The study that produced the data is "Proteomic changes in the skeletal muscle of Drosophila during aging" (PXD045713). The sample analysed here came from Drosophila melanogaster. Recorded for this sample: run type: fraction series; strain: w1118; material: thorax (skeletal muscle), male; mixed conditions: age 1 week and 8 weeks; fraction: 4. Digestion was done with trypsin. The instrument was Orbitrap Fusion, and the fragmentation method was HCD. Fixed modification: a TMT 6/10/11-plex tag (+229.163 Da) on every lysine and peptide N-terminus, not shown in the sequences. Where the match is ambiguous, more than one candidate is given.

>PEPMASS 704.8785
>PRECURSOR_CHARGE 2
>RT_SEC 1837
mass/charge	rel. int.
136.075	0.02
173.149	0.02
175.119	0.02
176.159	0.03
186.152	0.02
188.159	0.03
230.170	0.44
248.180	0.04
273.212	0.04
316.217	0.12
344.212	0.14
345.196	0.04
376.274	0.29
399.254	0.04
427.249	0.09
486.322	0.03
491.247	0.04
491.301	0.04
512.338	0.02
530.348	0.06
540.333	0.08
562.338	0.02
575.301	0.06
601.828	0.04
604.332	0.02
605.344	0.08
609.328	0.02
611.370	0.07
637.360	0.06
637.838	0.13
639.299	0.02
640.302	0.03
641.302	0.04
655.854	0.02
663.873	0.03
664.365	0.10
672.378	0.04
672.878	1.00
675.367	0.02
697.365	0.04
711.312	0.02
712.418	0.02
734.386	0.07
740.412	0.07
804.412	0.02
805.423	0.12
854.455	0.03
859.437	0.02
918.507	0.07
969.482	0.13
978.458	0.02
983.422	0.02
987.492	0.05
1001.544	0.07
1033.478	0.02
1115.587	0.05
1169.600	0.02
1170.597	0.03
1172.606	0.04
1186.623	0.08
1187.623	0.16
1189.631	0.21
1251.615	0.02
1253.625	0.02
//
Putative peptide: NM[Oxidation]LAENDK [0.99]
Calculated mass: 1407.7434 Da
Bond coverage: 7 of 7
Order not shown by the fragments: none
Annotated peaks:
mz,ion
376.274,y(1)
491.301,y(2)
605.344,y(3)
734.386,y(4)
805.423,y(5)
918.507,y(6)
344.212,b(1)
491.247,b(2)
604.332,b(3)
675.367,b(4)
804.412,b(5)
1033.478,b(7)
1001.544,y(7)-CH4SO
427.249,b(2)-CH4SO
540.333,b(3)-CH4SO
611.370,b(4)-CH4SO
740.412,b(5)-CH4SO
854.455,b(6)-CH4SO
969.482,b(7)-CH4SO
316.217,a(1)
672.878,p-CH4SO++
230.170,tag ion